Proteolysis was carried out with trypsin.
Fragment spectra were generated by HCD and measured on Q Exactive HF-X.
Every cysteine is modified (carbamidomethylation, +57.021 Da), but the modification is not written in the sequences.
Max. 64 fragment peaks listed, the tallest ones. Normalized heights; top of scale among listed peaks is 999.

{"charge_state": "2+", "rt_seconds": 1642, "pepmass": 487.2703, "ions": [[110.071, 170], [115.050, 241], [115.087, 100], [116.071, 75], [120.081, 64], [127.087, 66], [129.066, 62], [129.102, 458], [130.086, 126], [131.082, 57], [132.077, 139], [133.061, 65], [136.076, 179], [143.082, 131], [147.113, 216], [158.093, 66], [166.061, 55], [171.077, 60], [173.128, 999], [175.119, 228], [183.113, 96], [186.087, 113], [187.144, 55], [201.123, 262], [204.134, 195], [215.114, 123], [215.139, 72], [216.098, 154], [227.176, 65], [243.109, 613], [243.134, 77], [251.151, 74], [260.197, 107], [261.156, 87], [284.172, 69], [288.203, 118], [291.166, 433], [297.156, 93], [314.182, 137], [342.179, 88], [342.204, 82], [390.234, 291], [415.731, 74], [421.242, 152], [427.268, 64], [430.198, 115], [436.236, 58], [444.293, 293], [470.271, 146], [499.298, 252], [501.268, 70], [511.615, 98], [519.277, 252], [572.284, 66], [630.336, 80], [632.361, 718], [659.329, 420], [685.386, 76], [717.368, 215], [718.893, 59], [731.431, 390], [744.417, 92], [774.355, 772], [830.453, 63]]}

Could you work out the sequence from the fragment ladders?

The precursor at m/z 487.2703, charge 2+, has a neutral mass of 972.526 Da.

y ladder (C-terminus first), start = water + proton (19.018):
y1 147.113: +128.095 = K
y2 204.134: +57.021 = G
y3 291.166: +87.032 = S
y4 390.234: +99.068 = V
y5 519.277: +129.043 = E
y6 632.361: +113.084 = L/I
y7 731.431: +99.070 = V
From the last y ion to the whole peptide (MH+): 242.10 = a gap (could be N + Q, in either order)

b ions read from the N-terminal end; the starting point is a proton (1.007):
b? 115.050: +114.043 = a mass that would fit N, or G + G
b? 243.109: +128.059 = Q
b? 342.179: +99.070 = V

The steps fix <gap 114.043>QVLEVSGK, where a mass stands for residues that they leave open. L = Leu or Ile.

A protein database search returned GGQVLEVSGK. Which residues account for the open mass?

- GG: calculated 114.043, observed 114.043
Calculated mass 972.524 Da; observed 972.526 Da.

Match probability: 99%
Peak annotations:
115.050,b2
129.102,y1-H2O
130.086,y1-NH3
147.113,y1
204.134,y2
215.114,a3
243.109,b3
291.166,y3
314.182,a4
342.179,b4
342.204,int(VLE)
390.234,y4
421.242,y8-H2O(2+)
501.268,y5-H2O
519.277,y5
632.361,y6
731.431,y7